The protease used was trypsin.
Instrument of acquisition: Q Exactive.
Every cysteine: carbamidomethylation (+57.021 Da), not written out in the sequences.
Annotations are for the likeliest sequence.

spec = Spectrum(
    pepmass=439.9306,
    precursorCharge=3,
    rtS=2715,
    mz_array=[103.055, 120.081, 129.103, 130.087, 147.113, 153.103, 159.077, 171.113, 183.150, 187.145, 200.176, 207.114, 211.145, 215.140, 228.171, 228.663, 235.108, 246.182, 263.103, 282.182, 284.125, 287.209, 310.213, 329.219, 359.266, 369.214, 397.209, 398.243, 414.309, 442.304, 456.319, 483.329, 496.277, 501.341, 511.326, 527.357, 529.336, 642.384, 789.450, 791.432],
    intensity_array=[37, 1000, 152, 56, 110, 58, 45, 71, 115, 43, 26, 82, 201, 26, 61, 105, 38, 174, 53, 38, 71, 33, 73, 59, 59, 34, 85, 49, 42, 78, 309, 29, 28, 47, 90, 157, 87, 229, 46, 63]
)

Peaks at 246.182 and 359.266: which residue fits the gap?
The interval measures 113.084 and matches leucine or isoleucine (L/I), residue mass 113.084.

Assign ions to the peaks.
147.113 (y1+), 246.182 (y2+), 359.266 (y3+), 456.319 (y4+), 228.663 (y4++), 527.357 (y5+), 642.384 (y6+), 789.450 (y7+), 228.171 (b2+), 329.219 (b3+), 442.304 (b4+), 529.336 (b5+), 791.432 (b7+), 129.103 (y1-H2O+), 130.087 (y1-NH3+), 211.145 (b2-NH3+), 511.326 (b5-H2O+), 200.176 (a2+), 414.309 (a4+), 501.341 (a5+), 187.145 (internal-TL-CO), 207.114 (internal-SF-CO), 215.140 (internal-TL), 235.108 (internal-SF), 263.103 (internal-FD), 282.182 (internal-APL), 284.125 (internal-DAP), 310.213 (internal-PLV), 397.209 (internal-DAPL), 120.081 (imm. F)

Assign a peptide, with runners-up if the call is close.
1) KVTLSFDAPLVK (high, 99%)

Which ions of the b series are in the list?
b2, b3, b4, b5 and b7.

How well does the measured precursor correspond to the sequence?
Calculation gives m/z 439.9307, hence an error of -0.3 ppm.

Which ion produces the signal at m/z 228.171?
Assignment for m/z 228.171: b2+, i.e. the first 2 residues (KV), charge 1+.